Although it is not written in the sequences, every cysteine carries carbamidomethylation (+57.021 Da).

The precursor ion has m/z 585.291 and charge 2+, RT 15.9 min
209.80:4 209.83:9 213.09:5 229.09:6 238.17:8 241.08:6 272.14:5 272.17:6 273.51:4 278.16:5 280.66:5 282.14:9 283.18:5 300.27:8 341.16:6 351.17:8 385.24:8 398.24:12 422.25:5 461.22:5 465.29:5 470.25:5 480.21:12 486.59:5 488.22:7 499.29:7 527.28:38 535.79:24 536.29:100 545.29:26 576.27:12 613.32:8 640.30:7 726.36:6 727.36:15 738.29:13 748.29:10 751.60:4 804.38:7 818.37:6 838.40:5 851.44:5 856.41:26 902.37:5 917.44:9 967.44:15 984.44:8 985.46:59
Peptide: AIEENNNFSK[Label:2H(4)]
Posterior probability: 0.70
Next best: ALEENNNFSK[Label:2H(4)] (0.25)
Marked peaks (first sequence):
209.80 4 none
209.83 9 none
213.09 5 none
229.09 6 none
238.17 8 y(2)
241.08 6 none
272.14 5 none
272.17 6 none
273.51 4 none
278.16 5 none
280.66 5 none
282.14 9 none
283.18 5 none
300.27 8 none
341.16 6 none
351.17 8 none
385.24 8 y(3)
398.24 12 none
422.25 5 none
461.22 5 none
465.29 5 none
470.25 5 none
480.21 12 none
486.59 5 none
488.22 7 none
499.29 7 y(4)
527.28 38 none
535.79 24 none
536.29 100 none
545.29 26 none
576.27 12 none
613.32 8 y(5)
640.30 7 none
726.36 6 none
727.36 15 y(6)
738.29 13 none
748.29 10 none
751.60 4 none
804.38 7 none
818.37 6 none
838.40 5 y(7)-H2O
851.44 5 none
856.41 26 y(7)
902.37 5 none
917.44 9 none
967.44 15 y(8)-H2O
984.44 8 none
985.46 59 y(8)

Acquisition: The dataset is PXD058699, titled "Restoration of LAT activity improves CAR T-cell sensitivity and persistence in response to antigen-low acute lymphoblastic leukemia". Organism of origin: Homo sapiens. The sample: strain: Jurkat (CD22BBz CAR clone) co-incubated with NALM6; material: cells; time: 15 min co-incubation; extract: phosphopeptides (TiO2 and Fe-NTA enrichment); fraction: high pH fraction 5. Digested with trypsin. The spectra come from Q Exactive HF-X, and fragmentation was by HCD.